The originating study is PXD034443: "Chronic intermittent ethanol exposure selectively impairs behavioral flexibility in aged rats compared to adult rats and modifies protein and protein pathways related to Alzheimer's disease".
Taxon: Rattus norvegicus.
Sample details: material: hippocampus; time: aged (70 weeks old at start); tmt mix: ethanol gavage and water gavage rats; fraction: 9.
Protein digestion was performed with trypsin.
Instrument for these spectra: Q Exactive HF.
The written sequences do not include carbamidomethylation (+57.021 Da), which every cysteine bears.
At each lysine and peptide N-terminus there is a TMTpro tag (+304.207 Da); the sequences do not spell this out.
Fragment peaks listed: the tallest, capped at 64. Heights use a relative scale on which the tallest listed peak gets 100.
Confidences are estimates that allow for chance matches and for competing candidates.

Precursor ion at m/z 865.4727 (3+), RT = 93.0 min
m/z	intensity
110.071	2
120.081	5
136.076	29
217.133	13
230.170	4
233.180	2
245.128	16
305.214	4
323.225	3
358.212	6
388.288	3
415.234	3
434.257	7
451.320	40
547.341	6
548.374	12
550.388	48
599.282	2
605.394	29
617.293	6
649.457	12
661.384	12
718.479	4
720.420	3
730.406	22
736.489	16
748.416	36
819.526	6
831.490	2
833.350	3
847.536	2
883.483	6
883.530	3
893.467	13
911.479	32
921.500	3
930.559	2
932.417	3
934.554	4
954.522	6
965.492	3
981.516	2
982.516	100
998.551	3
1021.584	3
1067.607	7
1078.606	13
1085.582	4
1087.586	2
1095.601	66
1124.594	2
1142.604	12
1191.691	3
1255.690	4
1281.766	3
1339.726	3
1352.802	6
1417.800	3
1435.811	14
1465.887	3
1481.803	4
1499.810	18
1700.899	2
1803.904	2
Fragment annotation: 120.081 (immonium F), 136.076 (immonium Y), 217.133 (int. PF-CO), 245.128 (int. PF), 305.214 (tag ion), 358.212 (int. IPF), 415.234 (int. PFLG), 434.257 (b1), 451.320 (y1), 547.341 (b2), 550.388 (y2), 617.293 (int. PFLGSD), 649.457 (y3), 661.384 (b3), 718.479 (y4-H2O), 720.420 (a4), 730.406 (b4-H2O), 736.489 (y4), 748.416 (b4), 819.526 (y5-CH4SO), 883.483 (a5), 883.530 (y5), 893.467 (b5-H2O), 911.479 (b5), 934.554 (y6-CH4SO), 954.522 (a6), 965.492 (b6-NH3), 981.516 (y6-NH3), 982.516 (b6), 998.551 (y6), 1021.584 (y7-CH4SO), 1067.607 (a7), 1078.606 (y8-CH4SO), 1085.582 (y7), 1095.601 (b7), 1124.594 (y8-H2O), 1142.604 (y8), 1191.691 (y9-CH4SO), 1255.690 (y9), 1339.726 (b9), 1435.811 (y11-CH4SO), 1481.803 (y11-H2O), 1499.810 (y11)
Matches:
  ELNSYAIPFLGSDM(ox)SVVK	99%
Monoisotopic mass: 2593.3959 Da
Intensity explained: 87%
Cleavages seen: 16 of 17
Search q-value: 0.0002
Stretches of unproven order: P8-F9